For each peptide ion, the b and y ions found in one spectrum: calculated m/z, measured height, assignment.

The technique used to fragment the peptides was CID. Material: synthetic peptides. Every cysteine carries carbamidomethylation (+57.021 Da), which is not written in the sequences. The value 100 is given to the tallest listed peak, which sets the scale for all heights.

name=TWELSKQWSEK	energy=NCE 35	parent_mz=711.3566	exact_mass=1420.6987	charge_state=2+
MZ, I(rel), Ion
276.16, 4, y(2)+
288.13, 48, b(2)+
363.19, 16, y(3)+
403.21, 1, y(6)++
417.18, 34, b(3)+
446.73, 3, y(7)++
503.27, 7, y(8)++
530.26, 10, b(4)+
549.27, 27, y(4)+
567.79, 48, y(9)++
617.29, 7, b(5)+
638.30, 3, b(10)++
660.83, 37, y(10)++
677.33, 30, y(5)+
745.39, 4, b(6)+
805.42, 35, y(6)+
873.45, 14, b(7)+
892.45, 100, y(7)+
1005.54, 86, y(8)+
1059.53, 13, b(8)+
1134.58, 86, y(9)+
1146.56, 7, b(9)+
1275.60, 14, b(10)+

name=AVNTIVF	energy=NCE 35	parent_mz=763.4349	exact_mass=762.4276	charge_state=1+
MZ, I(rel), Ion
285.16, 6, b(3)+
378.24, 2, y(3)+
386.20, 10, b(4)+
479.29, 2, y(4)+
499.29, 76, b(5)+
593.33, 3, y(5)+
598.36, 100, b(6)+

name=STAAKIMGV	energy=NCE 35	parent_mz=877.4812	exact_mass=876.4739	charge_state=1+
MZ, I(rel), Ion
260.12, 2, b(3)+
331.16, 16, b(4)+
459.26, 24, b(5)+
547.33, 11, y(5)+
572.34, 94, b(6)+
618.36, 8, y(6)+
689.40, 7, y(7)+
703.38, 100, b(7)+
760.40, 36, b(8)+

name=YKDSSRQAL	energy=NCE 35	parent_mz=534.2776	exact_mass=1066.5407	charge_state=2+
MZ, I(rel), Ion
247.62, 9, b(4)++
292.17, 22, b(2)+
388.70, 3, y(7)++
407.19, 11, b(3)+
433.21, 5, b(7)++
452.75, 21, y(8)++
468.73, 17, b(8)++
487.30, 2, y(4)+
494.22, 3, b(4)+
574.33, 8, y(5)+
661.36, 29, y(6)+
737.36, 3, b(6)+
776.39, 100, y(7)+
865.42, 1, b(7)+
904.48, 1, y(8)+

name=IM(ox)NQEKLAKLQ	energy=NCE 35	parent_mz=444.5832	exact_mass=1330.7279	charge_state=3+
MZ, I(rel), Ion
147.08, 2, y(1)+
230.15, 2, y(4)++
260.16, 4, y(2)+
261.13, 5, b(2)+
286.69, 5, y(5)++
350.74, 6, y(6)++
375.17, 6, b(3)+
380.69, 4, b(6)++
388.26, 7, y(3)+
415.26, 4, y(7)++
437.23, 2, b(7)++
459.29, 13, y(4)+
479.29, 2, y(8)++
503.23, 24, b(4)+
536.31, 50, y(9)++
536.79, 43, b(9)++
572.38, 15, y(5)+
593.34, 6, b(10)++
609.83, 100, y(10)++
632.27, 9, b(5)+
700.47, 2, y(6)+
760.37, 3, b(6)+

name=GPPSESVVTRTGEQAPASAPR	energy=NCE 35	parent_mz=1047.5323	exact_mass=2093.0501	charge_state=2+
MZ, I(rel), Ion
343.21, 3, y(3)+
430.24, 4, y(4)+
468.21, 2, b(5)+
501.28, 2, y(5)+
555.24, 1, b(6)+
556.29, 1, b(11)++
584.80, 2, b(12)++
598.33, 23, y(6)+
620.82, 3, y(12)++
654.31, 5, b(7)+
669.37, 13, y(7)+
671.35, 4, y(13)++
720.88, 5, y(14)++
753.38, 7, b(8)+
770.42, 8, y(15)++
797.43, 45, y(8)+
813.93, 100, y(16)++
854.43, 2, b(9)+
876.43, 2, b(18)++
878.45, 6, y(17)++
911.95, 3, b(19)++
921.97, 14, y(18)++
926.47, 10, y(9)+
960.48, 3, b(20)++
970.50, 91, y(19)++
983.49, 40, y(10)+
1010.53, 16, b(10)+
1019.02, 9, y(20)++
1084.54, 36, y(11)+
1111.57, 3, b(11)+
1168.60, 5, b(12)+
1240.64, 3, y(12)+
1297.64, 46, b(13)+
1341.69, 2, y(13)+
1425.70, 11, b(14)+
1440.76, 2, y(14)+
1496.73, 18, b(15)+
1664.82, 5, b(17)+
1751.86, 3, b(18)+
1822.89, 12, b(19)+
1842.93, 2, y(18)+
1919.95, 5, b(20)+
1939.98, 2, y(19)+

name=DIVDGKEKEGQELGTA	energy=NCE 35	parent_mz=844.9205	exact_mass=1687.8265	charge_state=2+
MZ, I(rel), Ion
248.12, 1, y(3)+
328.19, 16, b(3)+
361.21, 6, y(4)+
443.21, 21, b(4)+
490.25, 6, y(5)+
500.24, 18, b(5)+
507.76, 1, b(9)++
536.27, 1, b(10)++
595.31, 5, y(11)++
600.30, 9, b(11)++
618.31, 9, y(6)+
623.82, 100, y(12)++
628.33, 22, b(6)+
664.82, 19, b(12)++
675.33, 11, y(7)+
681.33, 63, y(13)++
721.36, 68, b(13)++
730.86, 92, y(14)++
749.87, 23, b(14)++
757.37, 53, b(7)+
787.41, 97, y(15)++
800.40, 57, b(15)++
804.37, 24, y(8)+
885.47, 32, b(8)+
932.47, 61, y(9)+
1014.51, 33, b(9)+
1061.51, 73, y(10)+
1071.53, 13, b(10)+
1189.61, 13, y(11)+
1199.59, 45, b(11)+
1246.63, 60, y(12)+
1328.63, 41, b(12)+
1361.65, 44, y(13)+
1441.72, 9, b(13)+
1460.72, 6, y(14)+
1498.74, 2, b(14)+